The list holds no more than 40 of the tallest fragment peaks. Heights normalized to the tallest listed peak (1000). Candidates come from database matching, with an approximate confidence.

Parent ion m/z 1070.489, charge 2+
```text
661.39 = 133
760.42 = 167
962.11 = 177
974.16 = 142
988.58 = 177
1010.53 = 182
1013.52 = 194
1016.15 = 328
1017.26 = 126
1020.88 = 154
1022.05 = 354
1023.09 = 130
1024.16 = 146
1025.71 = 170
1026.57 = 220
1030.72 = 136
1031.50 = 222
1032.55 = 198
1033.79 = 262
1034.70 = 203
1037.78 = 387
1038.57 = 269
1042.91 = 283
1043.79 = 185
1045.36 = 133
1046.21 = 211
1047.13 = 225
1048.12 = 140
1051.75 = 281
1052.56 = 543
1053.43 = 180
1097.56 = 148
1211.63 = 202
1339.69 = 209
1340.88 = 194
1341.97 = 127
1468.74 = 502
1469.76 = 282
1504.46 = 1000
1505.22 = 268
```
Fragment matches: 661.39 is y6, 760.42 is y7, 1010.53 is y9, 1097.56 is y10, 1211.63 is y11, 1339.69 is y12, 1468.74 is y13, 1026.57 is b9-NH3, 1340.88 is y12 13C, 1469.76 is y13 13C
Call: TQDDLVEQNSSYVQDSPSK (0.90)
Chemical formula: C88H138N24O38
Intensity explained: 23%
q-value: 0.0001
Protein match: mRNA cap guanine-N(7) methyltransferase (Rnmt, Q5U2U7)
Neutral mass: 2138.963 Da

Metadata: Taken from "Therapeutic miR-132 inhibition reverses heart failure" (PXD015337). Species of origin: Rattus norvegicus. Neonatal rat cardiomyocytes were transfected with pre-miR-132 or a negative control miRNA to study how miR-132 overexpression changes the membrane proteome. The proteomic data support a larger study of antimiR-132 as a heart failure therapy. Conditions of this sample: material: neonatal rat cardiomyocytes, membrane protein fraction. Cleavage enzyme: trypsin. MS instrument: Orbitrap Fusion Lumos. Fragment m/z values are accurate only to about 0.5.